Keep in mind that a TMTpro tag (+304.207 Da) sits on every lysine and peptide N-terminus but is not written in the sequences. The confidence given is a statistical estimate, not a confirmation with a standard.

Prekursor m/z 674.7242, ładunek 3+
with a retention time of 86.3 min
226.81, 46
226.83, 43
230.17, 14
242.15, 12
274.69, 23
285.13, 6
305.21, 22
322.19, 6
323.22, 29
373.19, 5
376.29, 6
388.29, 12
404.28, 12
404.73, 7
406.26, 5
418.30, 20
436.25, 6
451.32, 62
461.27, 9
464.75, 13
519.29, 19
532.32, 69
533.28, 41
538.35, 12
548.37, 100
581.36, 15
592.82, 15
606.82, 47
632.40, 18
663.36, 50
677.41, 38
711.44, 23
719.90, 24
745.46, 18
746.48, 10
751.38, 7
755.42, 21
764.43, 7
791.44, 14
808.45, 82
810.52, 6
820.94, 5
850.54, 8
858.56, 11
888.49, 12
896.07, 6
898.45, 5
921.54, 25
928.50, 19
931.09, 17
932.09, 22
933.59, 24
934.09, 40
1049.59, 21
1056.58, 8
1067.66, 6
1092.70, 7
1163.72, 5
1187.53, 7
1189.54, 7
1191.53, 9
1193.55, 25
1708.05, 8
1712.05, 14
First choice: TIGTMLQYVYPK
Assignment confidence: 0.99
Calculated mass: 2021.1517 Da | Matched intensity: 31% | Cleavages seen: 8 of 11 | Residues whose order the peaks leave open: I2-T4, Y8-V9
Marked peaks:
mz,ion
451.32,y1
548.37,y2
274.69,y2^2
711.44,y3
406.26,b1
677.41,b4
808.45,b5
921.54,b6
1049.59,b7
373.19,int MLQ
305.21,intact tag

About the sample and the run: Source organism: Bdellovibrio bacteriovorus HD100. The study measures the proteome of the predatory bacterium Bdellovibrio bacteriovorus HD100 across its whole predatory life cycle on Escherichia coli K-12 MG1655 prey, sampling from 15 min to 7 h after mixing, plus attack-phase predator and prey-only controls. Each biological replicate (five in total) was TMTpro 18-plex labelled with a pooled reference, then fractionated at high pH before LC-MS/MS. Sample details: strain: HD100 and K-12 MG1655; material: cell pellet; genotype: wild type; medium: Ca/HEPES buffer. The protein sample was treated with trypsin for digestion. The mass spectrometer was Orbitrap Fusion Lumos.